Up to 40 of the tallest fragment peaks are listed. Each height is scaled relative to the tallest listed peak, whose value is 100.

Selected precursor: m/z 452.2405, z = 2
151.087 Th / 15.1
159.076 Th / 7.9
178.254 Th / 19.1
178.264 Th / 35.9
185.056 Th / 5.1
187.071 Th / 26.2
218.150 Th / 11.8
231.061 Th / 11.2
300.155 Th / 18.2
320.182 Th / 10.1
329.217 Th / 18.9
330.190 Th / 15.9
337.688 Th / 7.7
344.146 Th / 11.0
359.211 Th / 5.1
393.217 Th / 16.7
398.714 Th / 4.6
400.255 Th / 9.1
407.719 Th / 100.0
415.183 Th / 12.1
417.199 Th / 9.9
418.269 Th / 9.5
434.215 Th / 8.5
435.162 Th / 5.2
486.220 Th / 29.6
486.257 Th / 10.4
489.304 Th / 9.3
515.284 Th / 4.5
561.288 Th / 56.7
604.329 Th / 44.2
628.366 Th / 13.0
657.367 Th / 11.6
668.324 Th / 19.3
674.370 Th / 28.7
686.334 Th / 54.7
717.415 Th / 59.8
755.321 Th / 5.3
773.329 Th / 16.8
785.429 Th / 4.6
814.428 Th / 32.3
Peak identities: 218.150 is y2; 418.269 is y4; 489.304 is y5; 604.329 is y6; 717.415 is y7; 359.211 is y7++; 187.071 is b2; 300.155 is b3; 415.183 is b4; 486.220 is b5; 686.334 is b7; 814.428 is b8; 407.719 is b8++; 400.255 is y4-H2O; 668.324 is b7-H2O; 398.714 is b8-H2O++; 159.076 is a2; 329.217 is internal SLK
Proposed peptide: GEIDASLKA, high
Modifications: none | Theoretical neutral mass: 902.4709 Da | Precursor error: -4.9 ppm | Share of listed intensity explained: 59% | Cleavages seen: 6 of 8 | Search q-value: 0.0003 | Source protein: Neuroblast differentiation-associated protein AHNAK (AHNAK, Q09666) | Protein's organism: Homo sapiens | Order not shown by the fragments: G1-E2, S6-L7

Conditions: Material from Homo sapiens was analysed. Conditions of this sample: material: brain tumor tissue; clinical group: medulloblastoma; extract: HLA class I immunoprecipitation (W6/32). These are peptides measured without any protease digest. Acquisition: CID on Orbitrap Fusion Lumos.